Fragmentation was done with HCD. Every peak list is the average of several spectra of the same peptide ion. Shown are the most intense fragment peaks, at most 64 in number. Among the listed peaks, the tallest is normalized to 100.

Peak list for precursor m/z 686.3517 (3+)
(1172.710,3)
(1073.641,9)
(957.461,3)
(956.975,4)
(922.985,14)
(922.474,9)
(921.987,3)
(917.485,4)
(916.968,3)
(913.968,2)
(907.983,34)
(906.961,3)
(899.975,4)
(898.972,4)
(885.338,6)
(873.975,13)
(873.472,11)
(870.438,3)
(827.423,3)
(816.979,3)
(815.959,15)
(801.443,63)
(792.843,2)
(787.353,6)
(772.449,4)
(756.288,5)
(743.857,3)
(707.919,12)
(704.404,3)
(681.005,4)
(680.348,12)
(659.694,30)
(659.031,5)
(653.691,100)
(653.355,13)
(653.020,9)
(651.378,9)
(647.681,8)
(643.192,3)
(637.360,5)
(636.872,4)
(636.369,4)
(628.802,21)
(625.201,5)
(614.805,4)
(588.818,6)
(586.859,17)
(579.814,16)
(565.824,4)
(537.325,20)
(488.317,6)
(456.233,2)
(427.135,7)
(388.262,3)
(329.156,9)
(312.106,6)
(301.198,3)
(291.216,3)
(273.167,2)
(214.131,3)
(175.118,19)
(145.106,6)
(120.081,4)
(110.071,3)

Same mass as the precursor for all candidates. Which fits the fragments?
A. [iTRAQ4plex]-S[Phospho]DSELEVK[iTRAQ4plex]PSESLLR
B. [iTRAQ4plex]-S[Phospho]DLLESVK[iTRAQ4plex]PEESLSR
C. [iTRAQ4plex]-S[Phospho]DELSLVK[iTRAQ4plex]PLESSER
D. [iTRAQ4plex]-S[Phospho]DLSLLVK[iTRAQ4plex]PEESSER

Which one? A, [iTRAQ4plex]-S[Phospho]DSELEVK[iTRAQ4plex]PSESLLR.

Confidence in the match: 0.99
What each peak is:
653.691 precursor-H3PO4+++
801.443 y7
628.802 b8++
537.325 y8++
175.118 y1
586.859 y9++
579.814 b8-H3PO4++
815.959 y13++
873.975 y14++ isotope
680.348 precursor-H2O+++
707.919 y11++
873.472 y14++
329.156 b2-H3PO4
651.378 y10++
1073.641 y8
427.135 b2
312.106 b1
885.338 b6
787.353 b6-H3PO4
488.317 y4
145.106 tag ion
625.201 b4-H2O
756.288 b5
772.449 y12++
704.404 y6
1172.710 y9